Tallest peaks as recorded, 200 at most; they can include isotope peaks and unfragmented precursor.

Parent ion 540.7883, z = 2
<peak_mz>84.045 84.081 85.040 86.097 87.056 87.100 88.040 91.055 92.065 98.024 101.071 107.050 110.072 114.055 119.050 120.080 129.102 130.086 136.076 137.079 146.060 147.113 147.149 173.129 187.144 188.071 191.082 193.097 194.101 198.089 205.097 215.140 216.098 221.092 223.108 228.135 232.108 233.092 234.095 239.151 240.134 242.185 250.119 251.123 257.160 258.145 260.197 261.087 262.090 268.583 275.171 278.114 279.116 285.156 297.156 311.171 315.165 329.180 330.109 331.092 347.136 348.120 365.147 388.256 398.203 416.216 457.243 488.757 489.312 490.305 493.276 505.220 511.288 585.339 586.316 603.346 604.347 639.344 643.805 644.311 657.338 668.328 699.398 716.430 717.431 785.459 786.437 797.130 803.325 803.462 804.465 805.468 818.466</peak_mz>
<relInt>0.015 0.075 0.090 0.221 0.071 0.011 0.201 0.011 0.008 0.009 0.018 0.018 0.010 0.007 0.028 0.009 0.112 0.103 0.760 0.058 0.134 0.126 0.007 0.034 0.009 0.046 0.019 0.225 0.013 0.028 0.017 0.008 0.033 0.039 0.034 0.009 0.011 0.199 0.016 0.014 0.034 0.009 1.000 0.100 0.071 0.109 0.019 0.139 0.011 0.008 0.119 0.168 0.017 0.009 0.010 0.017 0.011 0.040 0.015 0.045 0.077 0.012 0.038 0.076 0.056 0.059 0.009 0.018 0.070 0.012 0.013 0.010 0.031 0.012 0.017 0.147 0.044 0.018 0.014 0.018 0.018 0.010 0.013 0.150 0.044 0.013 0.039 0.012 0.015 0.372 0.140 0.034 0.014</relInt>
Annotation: y1 at 147.113, y2 at 275.171, y3 at 388.256, y5 at 603.346, y6 at 716.430, y7 at 803.462, b2 at 278.114, b3 at 365.147, y1-18 at 129.102, y1-17 at 130.086, y2-18 at 257.160, y2-17 at 258.145, y5-18 at 585.339, y5-17 at 586.316, y6-17 at 699.398, y7-18 at 785.459, y7-17 at 786.437, b2-17 at 261.087, b3-18 at 347.136, b3-17 at 348.120, a1 at 87.056, a2 at 250.119, internal-TL-28 at 187.144, internal-NT-18 at 198.089, internal-TL at 215.140, internal-NT at 216.098, internal-LN at 228.135, internal-SLN-18 at 297.156, internal-LNT-18 at 311.171, internal-SLN at 315.165, internal-LNT at 329.180, internal-SLNT at 416.216, internal-NTLQ at 457.243, Imm-Q-17 at 84.045, Imm-K-17 at 84.081, Imm-L/I at 86.097, Imm-Q at 101.071, Imm-Y at 136.076, Imm-L/I M+1 at 87.100, Imm-Y M+1 at 137.079, a2 M+1 at 251.123, b2-17 M+1 at 262.090, b2 M+1 at 279.116, y5 M+1 at 604.347, y6 M+1 at 717.431, y7 M+1 at 804.465, y7 M+2 at 805.468
Candidate sequences:
* NYSLNTLQK | 99%
Modified residues: none
Chemical formula: C47H77N13O16
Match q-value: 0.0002
Source protein: Disulfide bond formation protein B (F7218_05750, A0A7K1P163)
Protein's organism: Helicobacter pylori
Measured neutral mass: 1079.562 Da
Residues the ladder does not order: N1-Y2, N5-T6

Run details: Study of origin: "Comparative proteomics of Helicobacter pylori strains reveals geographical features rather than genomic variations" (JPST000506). Experimental condition: organism: Helicobacter pylori. Enzyme: trypsin.